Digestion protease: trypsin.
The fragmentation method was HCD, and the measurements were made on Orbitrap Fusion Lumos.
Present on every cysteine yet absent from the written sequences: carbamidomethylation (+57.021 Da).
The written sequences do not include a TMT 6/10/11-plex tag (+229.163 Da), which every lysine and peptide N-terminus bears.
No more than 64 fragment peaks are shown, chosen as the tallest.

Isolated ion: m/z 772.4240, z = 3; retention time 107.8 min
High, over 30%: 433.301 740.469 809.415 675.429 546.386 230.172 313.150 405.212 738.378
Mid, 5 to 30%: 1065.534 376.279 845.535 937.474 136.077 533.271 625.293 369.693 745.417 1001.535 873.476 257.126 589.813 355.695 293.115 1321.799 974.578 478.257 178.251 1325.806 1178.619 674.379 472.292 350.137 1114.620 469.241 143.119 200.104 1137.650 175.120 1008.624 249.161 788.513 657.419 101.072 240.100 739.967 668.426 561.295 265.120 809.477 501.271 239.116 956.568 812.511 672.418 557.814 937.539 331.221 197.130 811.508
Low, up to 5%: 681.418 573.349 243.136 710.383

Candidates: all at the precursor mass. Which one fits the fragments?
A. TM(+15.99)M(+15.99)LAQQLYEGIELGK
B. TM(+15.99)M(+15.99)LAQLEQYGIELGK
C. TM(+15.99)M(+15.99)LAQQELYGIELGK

A, that is, TM(+15.99)M(+15.99)LAQQLYEGIELGK. b and y ions that find a matching peak: 16 for A, 12 for B and 13 for C.

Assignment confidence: firm
Annotated peaks: 433.301 [y2], 809.415 [b5], 675.429 [y4], 546.386 [y3], 230.172 [tag ion], 738.378 [b4], 1065.534 [b7], 376.279 [y1], 845.535 [y6], 937.474 [b6], 136.077 [Imm-Y], 625.293 [b3], 745.417 [y11-NH3(2+)], 1001.535 [b7-CH4SO], 873.476 [b6-CH4SO], 257.126 [internal QQ], 293.115 [internal YE], 974.578 [y7], 478.257 [b2], 1178.619 [b8], 674.379 [b4-CH4SO], 350.137 [internal YEG], 1114.620 [b8-CH4SO], 200.104 [internal AQ], 1137.650 [y8], 788.513 [y5], 657.419 [y4-H2O], 101.072 [Imm-Q], 561.295 [b3-CH4SO], 265.120 [internal YE-CO], 956.568 [y7-H2O], 331.221 [b1], 243.136 [internal IE], 710.383 [a4]